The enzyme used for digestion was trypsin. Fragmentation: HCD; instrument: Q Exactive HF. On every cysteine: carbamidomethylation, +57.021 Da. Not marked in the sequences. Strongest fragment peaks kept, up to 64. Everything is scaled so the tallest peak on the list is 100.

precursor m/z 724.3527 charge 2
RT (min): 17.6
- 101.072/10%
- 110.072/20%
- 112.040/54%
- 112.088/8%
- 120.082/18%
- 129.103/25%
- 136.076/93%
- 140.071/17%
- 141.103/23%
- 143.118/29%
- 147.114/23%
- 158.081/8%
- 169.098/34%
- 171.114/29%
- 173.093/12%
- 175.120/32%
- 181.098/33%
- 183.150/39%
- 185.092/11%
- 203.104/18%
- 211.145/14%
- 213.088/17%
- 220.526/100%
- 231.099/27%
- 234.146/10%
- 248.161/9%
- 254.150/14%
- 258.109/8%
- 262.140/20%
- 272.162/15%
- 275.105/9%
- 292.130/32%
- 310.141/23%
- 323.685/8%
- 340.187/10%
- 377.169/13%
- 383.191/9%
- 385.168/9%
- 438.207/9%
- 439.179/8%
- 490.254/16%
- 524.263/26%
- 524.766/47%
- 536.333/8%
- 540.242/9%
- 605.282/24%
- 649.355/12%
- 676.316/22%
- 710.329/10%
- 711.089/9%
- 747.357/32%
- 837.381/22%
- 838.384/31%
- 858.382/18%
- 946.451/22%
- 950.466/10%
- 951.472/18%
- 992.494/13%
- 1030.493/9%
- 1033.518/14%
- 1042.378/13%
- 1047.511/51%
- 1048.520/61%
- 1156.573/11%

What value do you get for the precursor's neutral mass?
First m/z − 1.00728, then × 2: 1446.691 Da.

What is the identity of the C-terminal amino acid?
K, that is, lysine.

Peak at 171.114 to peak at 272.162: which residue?
Between the peaks lies a gap of 101.048, matching threonine (T), for which the residue mass is 101.048.

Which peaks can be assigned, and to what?
147.11: y1 +K | 262.14: y2 +D | 377.17: y3 +D | 490.25: y4 +L | 605.28: y5 +D | 676.32: y6 +A | 747.36: y7 +A | 438.21: y8++ +Q | 946.45: y9 +A | 1047.51: y10 +T | 171.11: b2 +VA | 272.16: b3 +T | 129.10: y1-H2O | 858.38: y8-NH3 | 254.15: b3-H2O | 383.19: b4-H2O | 143.12: a2 | 258.11: int. AAD | 101.07: Imm-Q | 1048.52: y10 13C

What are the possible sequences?
VATETAQAADLDDK (very high, 99%)

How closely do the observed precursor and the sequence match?
m/z calculated: 724.3492. Resulting error: +4.9 ppm.

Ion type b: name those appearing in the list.
b2 and b3.

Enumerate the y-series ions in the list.
y1, y2, y3, y4, y5, y6, y7, y8, y9 and y10.

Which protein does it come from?
Internalin, putative (BN1205_041350, B9QR23), residues 54 to 67.